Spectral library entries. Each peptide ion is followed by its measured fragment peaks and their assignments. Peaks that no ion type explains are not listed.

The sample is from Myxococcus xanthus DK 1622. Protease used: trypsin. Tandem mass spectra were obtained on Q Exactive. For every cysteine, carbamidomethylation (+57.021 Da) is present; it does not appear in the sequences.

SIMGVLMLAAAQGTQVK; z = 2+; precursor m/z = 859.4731
1. (129.102;45) (y(1)-H2O)
2. (130.087;21) (y(1)-NH3)
3. (147.113;28) (y(1))
4. (173.129;92) (a(2))
5. (183.113;7) (b(2)-H2O)
6. (185.128;7) (int. LA)
7. (185.165;24) (int. VL-CO)
8. (189.069;11) (int. MG)
9. (200.141;7) (int. QV-CO)
10. (201.124;67) (b(2))
11. (213.159;18) (int. VL)
12. (217.137;6) (int. IM-CO)
13. (228.135;18) (int. QV)
14. (245.132;11) (int. IM)
15. (246.180;9) (y(2))
16. (270.182;10) (int. GVL)
17. (288.137;41) (int. MGV)
18. (357.211;9) (y(3)-NH3)
19. (371.175;43) (b(4)-H2O)
20. (374.240;22) (y(3))
21. (389.185;43) (b(4))
22. (401.223;23) (int. IMGV)
23. (460.262;33) (a(5))
24. (470.244;63) (b(5)-H2O)
25. (475.285;21) (y(4))
26. (488.257;21) (b(5))
27. (532.316;50) (y(5))
28. (583.327;42) (b(6)-H2O)
29. (601.337;10) (b(6))
30. (643.342;26) (y(6)-NH3)
31. (660.367;26) (y(6))
32. (714.375;20) (b(7)-H2O)
33. (731.403;78) (y(7))
34. (802.444;87) (y(8))
35. (873.481;98) (y(9))
36. (986.563;92) (y(10))
37. (1117.601;80) (y(11))
38. (1230.688;100) (y(12))
39. (1386.782;21) (y(14))
40. (1517.803;9) (y(15))
Conf.: very strong, 99%

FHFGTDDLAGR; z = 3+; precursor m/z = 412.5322
1. (86.097;93) (immonium L/I)
2. (88.040;14) (immonium D)
3. (110.072;12) (immonium H)
4. (112.087;4) (immonium R-NH3)
5. (120.081;20) (immonium F)
6. (129.066;4) (int. AG)
7. (141.066;1) (int. GT-H2O)
8. (157.134;2) (int. LA-CO)
9. (158.093;15) (y(1)-NH3)
10. (159.077;3) (int. GT)
11. (175.119;26) (y(1))
12. (185.129;2) (int. LA)
13. (201.124;10) (int. DL-CO)
14. (208.634;1) (y(4) 2+)
15. (215.114;11) (y(2)-NH3)
16. (229.119;2) (int. DL)
17. (231.061;3) (int. DD)
18. (232.141;39) (y(2))
19. (257.140;9) (a(2))
20. (285.135;50) (b(2))
21. (303.178;100) (y(3))
22. (332.109;2) (int. TDD)
23. (416.261;18) (y(4))
24. (432.203;16) (b(3))
25. (489.224;3) (b(4))
26. (531.289;6) (y(5))
27. (572.258;4) (b(5)-H2O)
28. (590.272;1) (b(5))
29. (705.297;5) (b(6))
30. (802.314;3) (b(7)-H2O)
31. (820.326;16) (b(7))
Conf.: very strong, 99%

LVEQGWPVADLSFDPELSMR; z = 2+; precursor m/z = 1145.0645
1. (159.092;7) (immonium W)
2. (169.134;6) (int. PV-CO)
3. (175.119;5) (y(1))
4. (185.165;9) (a(2))
5. (186.087;4) (int. QG)
6. (197.128;5) (int. PV)
7. (199.108;1) (int. PE-CO)
8. (201.124;1) (int. LS)
9. (213.160;13) (b(2))
10. (215.140;1) (int. EL-CO)
11. (216.113;1) (int. GW-CO)
12. (227.102;1) (int. PE)
13. (229.119;2) (int. VE)
14. (240.098;7) (int. EQ-H2O)
15. (243.135;1) (int. EL)
16. (244.109;7) (int. GW)
17. (258.109;9) (int. EQ)
18. (268.164;2) (int. PVA)
19. (297.119;6) (int. EQG-H2O)
20. (306.159;2) (y(2))
21. (315.130;5) (int. EQG)
22. (342.202;4) (b(3))
23. (372.166;5) (int. QGW)
24. (383.191;7) (int. PVAD)
25. (393.191;5) (y(3))
26. (414.201;2) (int. VEQG)
27. (440.227;2) (int. GWPV)
28. (470.257;1) (b(4))
29. (496.274;2) (int. PVADL)
30. (501.209;2) (int. EQGW)
31. (506.275;6) (y(4))
32. (527.280;7) (b(5))
33. (583.311;2) (int. PVADLS)
34. (685.366;15) (a(6))
35. (695.353;4) (b(6)-H2O)
36. (696.342;2) (b(6)-NH3)
37. (713.363;12) (b(6))
38. (732.370;84) (y(6))
39. (788.888;2) (y(14) 2+)
40. (789.389;4) (y(14) 2+ isotope)
41. (847.402;6) (y(7))
42. (994.466;2) (y(8))
43. (1081.493;14) (y(9))
44. (1194.577;13) (y(10))
45. (1309.608;11) (y(11))
46. (1380.644;16) (y(12))
47. (1479.727;5) (y(13))
48. (1558.755;2) (y(14)-H2O)
49. (1576.769;100) (y(14))
Conf.: very strong, 99%

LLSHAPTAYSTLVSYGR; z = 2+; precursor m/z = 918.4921
1. (136.076;2) (immonium Y)
2. (175.119;8) (y(1))
3. (197.104;4) (int. SH-CO)
4. (199.181;18) (a(2))
5. (201.125;2) (int. LS)
6. (209.104;12) (int. HA)
7. (225.098;14) (int. SH)
8. (227.176;15) (b(2))
9. (232.140;8) (y(2))
10. (296.135;16) (int. SHA)
11. (409.220;11) (int. LSHA)
12. (423.270;10) (a(4))
13. (433.257;8) (b(4)-H2O)
14. (451.266;14) (b(4))
15. (482.241;2) (y(4))
16. (494.310;18) (a(5))
17. (504.294;3) (b(5)-H2O)
18. (522.304;32) (b(5))
19. (805.402;3) (y(15) 2+)
20. (882.472;4) (y(8))
21. (1045.524;9) (y(9))
22. (1217.614;4) (y(11))
23. (1314.668;100) (y(12))
24. (1385.706;21) (y(13))
Conf.: strong, 90%

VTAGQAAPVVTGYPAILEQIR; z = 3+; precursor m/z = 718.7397
1. (159.077;4) (int. TG)
2. (169.097;23) (int. AP)
3. (169.133;7) (int. PV-CO)
4. (173.129;8) (a(2))
5. (175.119;23) (y(1))
6. (183.113;11) (b(2)-H2O)
7. (197.129;9) (int. PV)
8. (201.124;13) (b(2))
9. (240.134;5) (int. AAP)
10. (254.150;5) (b(3)-H2O)
11. (257.123;4) (int. AGQ)
12. (268.166;3) (int. APV)
13. (271.139;4) (int. QAA)
14. (282.182;11) (int. PAI)
15. (288.203;6) (y(2))
16. (296.196;6) (int. PVV)
17. (395.265;4) (int. PAIL)
18. (416.263;8) (y(3))
19. (454.265;3) (int. PVVTG)
20. (470.284;21) (y(8) 2+)
21. (528.283;5) (b(6))
22. (545.304;14) (y(4))
23. (581.304;6) (b(7)-H2O)
24. (582.296;4) (b(7)-NH3)
25. (599.314;16) (b(7))
26. (658.391;25) (y(5))
27. (696.361;4) (b(8))
28. (771.473;22) (y(6))
29. (795.438;18) (b(9))
30. (842.511;20) (y(7))
31. (894.501;4) (b(10))
32. (939.563;100) (y(8))
33. (1052.578;6) (b(12))
34. (1102.619;4) (y(9))
35. (1159.648;10) (y(10))
36. (1260.690;8) (y(11))
Conf.: strong, 90%

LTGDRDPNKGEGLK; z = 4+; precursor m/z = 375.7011
1. (112.087;6) (immonium R-NH3)
2. (129.102;100) (y(1)-H2O)
3. (130.086;38) (y(1)-NH3)
4. (147.113;46) (y(1))
5. (187.144;19) (a(2))
6. (197.128;20) (b(2)-H2O)
7. (215.140;10) (b(2))
8. (244.091;7) (int. GEG)
9. (260.197;4) (y(2))
10. (317.219;17) (y(3))
11. (387.161;10) (int. DRD)
12. (413.227;16) (y(8)-NH3 2+)
13. (421.740;50) (y(8) 2+)
14. (429.221;5) (y(12) 3+)
15. (444.184;34) (int. GDRD)
16. (462.903;6) (y(13) 3+)
17. (485.274;4) (y(5)-H2O)
18. (503.283;36) (y(5))
19. (548.789;4) (y(10)-NH3 2+)
20. (557.307;6) (y(10) 2+)
21. (614.813;8) (y(11) 2+)
22. (631.379;11) (y(6))
23. (634.324;4) (y(12)-H2O 2+)
24. (634.816;6) (y(12)-NH3 2+)
25. (643.328;20) (y(12) 2+)
26. (745.420;11) (y(7))
Conf.: very strong, 99%